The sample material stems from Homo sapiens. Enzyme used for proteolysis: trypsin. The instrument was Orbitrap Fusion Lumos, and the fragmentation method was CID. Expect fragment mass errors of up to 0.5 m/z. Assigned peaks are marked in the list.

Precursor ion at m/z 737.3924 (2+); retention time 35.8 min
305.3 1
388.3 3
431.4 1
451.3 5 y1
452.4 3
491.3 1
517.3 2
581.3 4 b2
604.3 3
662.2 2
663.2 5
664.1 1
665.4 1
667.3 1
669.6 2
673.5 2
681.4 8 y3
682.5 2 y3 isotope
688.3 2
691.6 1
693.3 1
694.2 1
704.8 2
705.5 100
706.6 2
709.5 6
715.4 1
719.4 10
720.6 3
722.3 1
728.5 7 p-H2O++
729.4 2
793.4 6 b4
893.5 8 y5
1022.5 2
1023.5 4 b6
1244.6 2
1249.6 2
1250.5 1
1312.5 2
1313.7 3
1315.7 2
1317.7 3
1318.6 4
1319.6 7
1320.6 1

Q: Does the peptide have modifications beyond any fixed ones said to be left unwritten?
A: Yes, this peptide has a TMTpro tag on the N-terminus, oxidation on M1 and a TMTpro tag on K7.

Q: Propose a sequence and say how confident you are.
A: (tmtpro)-M(ox)EPDTEK(tmtpro)
Confidence in the match: 0.95
Next best: none close